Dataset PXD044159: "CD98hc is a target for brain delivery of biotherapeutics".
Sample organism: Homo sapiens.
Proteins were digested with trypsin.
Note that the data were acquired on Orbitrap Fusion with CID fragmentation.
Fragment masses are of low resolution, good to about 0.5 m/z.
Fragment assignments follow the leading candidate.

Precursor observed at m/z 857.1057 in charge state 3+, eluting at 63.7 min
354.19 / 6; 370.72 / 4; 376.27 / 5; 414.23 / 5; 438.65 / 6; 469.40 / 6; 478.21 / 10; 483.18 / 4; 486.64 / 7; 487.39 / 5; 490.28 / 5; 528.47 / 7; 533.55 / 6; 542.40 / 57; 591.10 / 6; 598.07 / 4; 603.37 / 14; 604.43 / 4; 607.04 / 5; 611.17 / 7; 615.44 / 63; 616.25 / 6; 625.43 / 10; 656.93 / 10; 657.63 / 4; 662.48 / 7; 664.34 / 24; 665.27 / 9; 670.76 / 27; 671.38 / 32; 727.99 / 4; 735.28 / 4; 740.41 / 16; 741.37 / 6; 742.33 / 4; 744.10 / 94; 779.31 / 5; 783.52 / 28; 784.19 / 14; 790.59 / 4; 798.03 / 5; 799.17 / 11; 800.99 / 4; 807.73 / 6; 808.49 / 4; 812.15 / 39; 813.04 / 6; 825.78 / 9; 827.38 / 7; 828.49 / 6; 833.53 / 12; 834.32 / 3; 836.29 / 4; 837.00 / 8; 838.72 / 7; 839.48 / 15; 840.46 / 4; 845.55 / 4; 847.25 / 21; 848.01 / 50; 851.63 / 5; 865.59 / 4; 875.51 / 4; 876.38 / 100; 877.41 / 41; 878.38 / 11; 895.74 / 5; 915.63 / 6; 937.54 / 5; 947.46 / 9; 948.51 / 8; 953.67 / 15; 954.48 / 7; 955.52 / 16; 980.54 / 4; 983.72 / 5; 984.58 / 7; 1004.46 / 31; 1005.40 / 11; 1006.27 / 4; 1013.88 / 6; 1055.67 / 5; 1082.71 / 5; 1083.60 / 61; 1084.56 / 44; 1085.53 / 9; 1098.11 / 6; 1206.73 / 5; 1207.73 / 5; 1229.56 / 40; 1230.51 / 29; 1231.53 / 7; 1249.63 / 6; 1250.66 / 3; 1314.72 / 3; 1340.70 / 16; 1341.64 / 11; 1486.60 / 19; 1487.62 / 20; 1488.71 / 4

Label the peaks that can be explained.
[(876.38, "y5"), (744.10, "y11^2"), (615.44, "y9^2"), (1083.60, "b7"), (542.40, "b7^2"), (1084.56, "b7+i"), (877.41, "y5+i"), (1229.56, "y9"), (812.15, "b12^2"), (1004.46, "y7"), (1230.51, "y9+i"), (783.52, "b11^2"), (670.76, "b9^2"), (664.34, "y3"), (847.25, "b13^2"), (1487.62, "y11+i"), (1486.60, "y11"), (740.41, "b4"), (1340.70, "b9"), (955.52, "b6"), (953.67, "b15^2"), (603.37, "b3"), (1005.40, "y7+i"), (1341.64, "b9+i"), (478.21, "b6^2"), (947.46, "y6"), (665.27, "y3+i"), (827.38, "b5"), (741.37, "b4+i"), (438.65, "y5^2"), (779.31, "y4"), (376.27, "y1"), (490.28, "b2"), (937.54, "b6-H2O"), (414.23, "b5^2"), (604.43, "b3+i"), (370.72, "b4^2")]

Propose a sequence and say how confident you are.
(+229.16)-FLIHSQQPC(+57.02)PQGAPDC(+57.02)QK(+229.16) (0.99)

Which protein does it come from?
Multimerin-2 (MMRN2, Q9H8L6), residues 77 to 94.

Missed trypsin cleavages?
None present.

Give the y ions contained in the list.
y1, y3, y4, y5, y6, y7, y9 and y11.